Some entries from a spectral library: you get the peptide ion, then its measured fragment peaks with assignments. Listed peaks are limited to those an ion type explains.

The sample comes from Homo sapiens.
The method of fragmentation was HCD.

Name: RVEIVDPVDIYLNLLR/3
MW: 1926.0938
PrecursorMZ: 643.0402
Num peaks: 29
120.081 51 b2-NH3^2
136.076 176 imm Y
175.119 77 y1
215.102 28 int(VD)
249.158 39 int(IY-CO)
277.154 36 int(IY)
288.202 33 y2
312.155 212 int(VDP)
356.704 43 b6^2
385.217 30 b3
401.284 28 y3
405.228 125 b7^2
427.182 49 int(DPVD)
498.302 150 b4
512.279 39 b9^2
515.328 226 y4
569.376 27 a5
597.371 172 b5
608.355 31 y10^2
628.412 370 y5
712.397 999 b6
791.474 515 y6
809.452 134 b7
904.561 165 y7
908.519 66 b8
1019.586 666 y8
1023.545 470 b9
1136.625 90 b10
1299.693 39 b11
Chance of being right: 99%

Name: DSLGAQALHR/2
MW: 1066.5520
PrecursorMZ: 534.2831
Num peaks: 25
110.071 29 imm H
171.112 25 int(LG)
173.127 46 int(SL-CO)
175.070 80 a2
175.119 165 y1
201.122 25 int(SL)
203.066 135 b2
298.138 168 b3-H2O
312.176 127 y2
348.199 52 y6^2
373.169 93 b4
376.711 222 y7^2
424.742 27 y8-NH3^2
425.260 134 y3
433.253 279 y8^2
444.206 47 b5
476.765 68 y9^2
496.299 246 y4
525.275 57 p-H2O^2
607.324 25 y5-NH3
624.357 349 y5
695.394 215 y6
735.396 80 y7-NH3
752.413 999 y7
865.497 148 y8
Chance of being right: 99%

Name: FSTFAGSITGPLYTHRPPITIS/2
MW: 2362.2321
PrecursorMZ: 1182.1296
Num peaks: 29
120.081 311 imm F
217.097 90 b2-H2O
219.113 110 int(FA)
221.129 123 int(TF-CO)
235.108 118 b2
249.124 114 int(TF)
318.145 773 b3-H2O
320.161 83 int(TFA)
336.156 203 b3
363.166 93 int(FAGS)
407.192 135 int(STFA)
409.245 115 int(PPIT)
465.214 159 b4-H2O
536.250 83 b5-H2O
627.372 664 y6
680.305 164 b7-H2O
783.472 292 y7
920.531 305 y8
1021.579 416 y9
1184.641 266 y10
1394.779 608 y12
1451.801 777 y13
1535.832 83 y14-NH3
1552.848 999 y14
1665.932 211 y15
1752.961 121 y16
1809.983 244 y17
1881.023 119 y18
1882.021 155 y18 isotope
Chance of being right: 99%

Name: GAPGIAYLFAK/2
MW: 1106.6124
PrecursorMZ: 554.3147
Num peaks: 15
120.081 209 imm F
129.102 74 y1-H2O
136.076 69 imm Y
147.113 55 y1
155.081 400 int(PG)
218.150 77 y2
268.166 134 int(PGI)
283.139 79 b4
365.217 251 y3
478.307 111 y4
490.283 999 y9^2
641.367 251 y5
712.402 550 y6
825.483 292 y7
882.507 649 y8
Chance of being right: 99%